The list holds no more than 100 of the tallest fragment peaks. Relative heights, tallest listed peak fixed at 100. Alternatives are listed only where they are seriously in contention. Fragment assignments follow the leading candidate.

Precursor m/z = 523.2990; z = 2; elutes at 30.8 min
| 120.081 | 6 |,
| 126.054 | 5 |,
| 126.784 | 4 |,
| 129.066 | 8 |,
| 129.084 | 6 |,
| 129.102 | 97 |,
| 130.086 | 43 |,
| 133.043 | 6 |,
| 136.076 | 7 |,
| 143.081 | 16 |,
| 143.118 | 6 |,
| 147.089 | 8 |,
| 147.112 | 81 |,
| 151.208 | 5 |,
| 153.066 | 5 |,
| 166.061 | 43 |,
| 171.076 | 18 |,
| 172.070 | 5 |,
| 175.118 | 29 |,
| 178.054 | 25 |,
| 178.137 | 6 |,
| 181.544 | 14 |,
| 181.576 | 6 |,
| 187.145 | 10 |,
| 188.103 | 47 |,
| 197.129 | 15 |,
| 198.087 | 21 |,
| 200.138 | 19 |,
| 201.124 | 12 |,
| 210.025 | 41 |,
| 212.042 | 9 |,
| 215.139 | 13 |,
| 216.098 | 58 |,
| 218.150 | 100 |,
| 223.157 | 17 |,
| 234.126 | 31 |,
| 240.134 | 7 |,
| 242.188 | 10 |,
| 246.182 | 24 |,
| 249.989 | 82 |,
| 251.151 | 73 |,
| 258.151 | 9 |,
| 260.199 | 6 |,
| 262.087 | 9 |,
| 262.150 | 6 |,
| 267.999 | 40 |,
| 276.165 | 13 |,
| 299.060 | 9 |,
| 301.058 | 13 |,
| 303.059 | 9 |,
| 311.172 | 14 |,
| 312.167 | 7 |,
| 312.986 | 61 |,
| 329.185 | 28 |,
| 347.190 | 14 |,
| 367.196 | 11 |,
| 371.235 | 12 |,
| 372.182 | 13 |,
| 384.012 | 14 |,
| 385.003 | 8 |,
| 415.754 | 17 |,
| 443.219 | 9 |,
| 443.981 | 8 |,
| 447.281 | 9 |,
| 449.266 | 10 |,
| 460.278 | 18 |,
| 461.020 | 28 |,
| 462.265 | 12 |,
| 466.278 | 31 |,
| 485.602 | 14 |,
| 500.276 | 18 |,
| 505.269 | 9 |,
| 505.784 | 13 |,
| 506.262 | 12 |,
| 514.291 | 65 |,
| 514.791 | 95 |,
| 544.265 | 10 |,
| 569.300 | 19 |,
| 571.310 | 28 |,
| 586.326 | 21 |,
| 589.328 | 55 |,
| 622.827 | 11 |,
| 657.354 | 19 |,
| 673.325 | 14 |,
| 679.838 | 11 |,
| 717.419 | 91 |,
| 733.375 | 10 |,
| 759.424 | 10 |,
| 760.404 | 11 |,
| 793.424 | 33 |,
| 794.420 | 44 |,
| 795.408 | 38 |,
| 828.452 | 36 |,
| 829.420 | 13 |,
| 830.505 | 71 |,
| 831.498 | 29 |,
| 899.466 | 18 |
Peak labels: y1 (147.112), y2 (218.150), y3 (347.190), y4 (460.278), y5 (589.328), y6 (717.419), y7 (830.505), y7++ (415.754), y8++ (466.278), b2 (216.098), b3 (329.185), b5 (586.326), b7 (828.452), b8 (899.466), y1-H2O (129.102), y1-NH3 (130.086), y2-NH3 (201.124), y5-H2O (571.310), b2-H2O (198.087), b3-H2O (311.172), b5-NH3 (569.300), a2 (188.103), parent-H2O++ (514.291), parent-NH3++ (514.791), internal TL-CO (187.145), internal TL-H2O (197.129), internal TL (215.139), internal LK (242.188), internal KELE (500.276)
Sequence: NTLKELEAK
Confidence: high
Modifications: none
Molecular formula: C45H80N12O16
Precursor mass error: +1.8 ppm
Share of listed intensity explained: 50%
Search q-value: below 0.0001
From protein: Geranylgeranyl pyrophosphate synthase (GGPS1, O95749)
Residues: 262-270
Protein's organism: Homo sapiens
Observed mass: 1044.583 Da

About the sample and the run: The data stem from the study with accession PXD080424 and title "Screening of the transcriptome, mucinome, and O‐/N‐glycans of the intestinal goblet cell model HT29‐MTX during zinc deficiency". The material is from Homo sapiens. Digestion was done with trypsin. Mass spectrometer: Orbitrap Eclipse. Fragmentation method: HCD.